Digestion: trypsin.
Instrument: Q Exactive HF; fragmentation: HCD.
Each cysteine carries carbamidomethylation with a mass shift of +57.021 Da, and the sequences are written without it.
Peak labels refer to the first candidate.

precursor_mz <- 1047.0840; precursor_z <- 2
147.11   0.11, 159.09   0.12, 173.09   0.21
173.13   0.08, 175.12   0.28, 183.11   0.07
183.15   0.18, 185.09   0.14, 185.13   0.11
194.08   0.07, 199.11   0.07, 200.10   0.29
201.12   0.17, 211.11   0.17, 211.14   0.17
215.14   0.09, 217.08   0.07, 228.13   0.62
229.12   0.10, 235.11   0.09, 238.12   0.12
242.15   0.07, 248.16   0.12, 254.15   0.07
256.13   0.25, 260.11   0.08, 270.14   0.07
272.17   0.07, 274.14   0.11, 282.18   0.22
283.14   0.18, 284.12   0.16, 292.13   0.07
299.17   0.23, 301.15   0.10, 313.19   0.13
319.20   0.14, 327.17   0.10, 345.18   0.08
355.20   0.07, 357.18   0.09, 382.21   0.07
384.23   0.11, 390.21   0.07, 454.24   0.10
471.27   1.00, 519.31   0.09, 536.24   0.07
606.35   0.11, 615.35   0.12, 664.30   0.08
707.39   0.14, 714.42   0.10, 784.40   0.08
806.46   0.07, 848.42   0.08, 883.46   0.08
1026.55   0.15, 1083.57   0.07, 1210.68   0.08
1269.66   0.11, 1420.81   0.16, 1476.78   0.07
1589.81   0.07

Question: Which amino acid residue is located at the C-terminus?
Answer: Lysine, written K.

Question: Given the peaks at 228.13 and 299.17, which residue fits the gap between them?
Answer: A residue mass of 71.04, that of alanine (A), matches the observed gap of 71.04.

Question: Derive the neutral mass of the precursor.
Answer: The expression (m/z − 1.00728) × 2 evaluates to 2092.153 Da.

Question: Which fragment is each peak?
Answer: 147.11 y1; 211.11 b2-NH3; 228.13 b2; 242.15 internal ALG; 248.16 y2; 256.13 internal ATT-H2O; 270.14 internal ATP; 274.14 internal ATT; 282.18 internal PIA; 283.14 internal QAT-H2O; 299.17 b3; 301.15 internal QAT; 319.20 y3; 345.18 internal ATTA; 382.21 b4-H2O; 519.31 y5; 606.35 y6; 615.35 internal PIALGY; 707.39 y7; 806.46 y8; 1026.55 y10; 1210.68 y12; 1420.81 y14

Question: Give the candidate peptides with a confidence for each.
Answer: VQATTATPIALGYVTSSIATK (prob. 99%)

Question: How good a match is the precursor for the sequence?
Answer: By calculation the m/z is 1047.0781, which means an error of +5.7 ppm.

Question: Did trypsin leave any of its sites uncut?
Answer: No site was missed.

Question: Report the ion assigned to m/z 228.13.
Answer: The m/z 228.13 peak is b2, meaning the first 2 residues (VQ), charge 1+.